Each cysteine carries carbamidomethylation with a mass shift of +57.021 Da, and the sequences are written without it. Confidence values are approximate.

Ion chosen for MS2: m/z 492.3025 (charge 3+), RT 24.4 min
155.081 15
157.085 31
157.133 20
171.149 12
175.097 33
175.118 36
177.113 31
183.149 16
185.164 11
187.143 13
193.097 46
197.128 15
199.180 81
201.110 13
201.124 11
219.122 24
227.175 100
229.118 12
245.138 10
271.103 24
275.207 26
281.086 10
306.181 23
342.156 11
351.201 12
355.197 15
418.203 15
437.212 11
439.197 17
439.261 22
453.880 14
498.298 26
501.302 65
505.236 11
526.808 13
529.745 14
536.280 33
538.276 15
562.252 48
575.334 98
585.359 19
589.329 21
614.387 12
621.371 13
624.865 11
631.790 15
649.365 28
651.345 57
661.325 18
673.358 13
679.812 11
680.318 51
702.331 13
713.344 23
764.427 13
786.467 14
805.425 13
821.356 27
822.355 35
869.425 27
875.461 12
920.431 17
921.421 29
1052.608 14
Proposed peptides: {"ILVPGPGQVIPEKK": "firm, 99%"}
Theoretical neutral mass: 1473.8919 Da
Precursor mass error: -4.2 ppm
Share of listed intensity explained: 33%
Precursor neutral mass: 1473.886 Da
Ion assignments: [(199.180, "a2"), (227.175, "b2"), (275.207, "y2"), (351.201, "internal VPGP"), (355.197, "internal PEK"), (437.212, "internal PGPGQ"), (498.298, "y9(2+)"), (501.302, "y4"), (526.808, "y10(2+)"), (536.280, "internal PGPGQV"), (575.334, "y11(2+)"), (614.387, "y5"), (624.865, "y12(2+)"), (1052.608, "y10")]

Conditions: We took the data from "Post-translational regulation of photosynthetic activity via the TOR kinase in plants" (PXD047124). The sample under study is from Nicotiana benthamiana. The sample: material: leaf; treatment: biotin labelling; extract: streptavidin enrichment of biotinylated proteins. Digestion enzyme: trypsin. The measurements used Q Exactive as the mass spectrometer and HCD for fragmentation.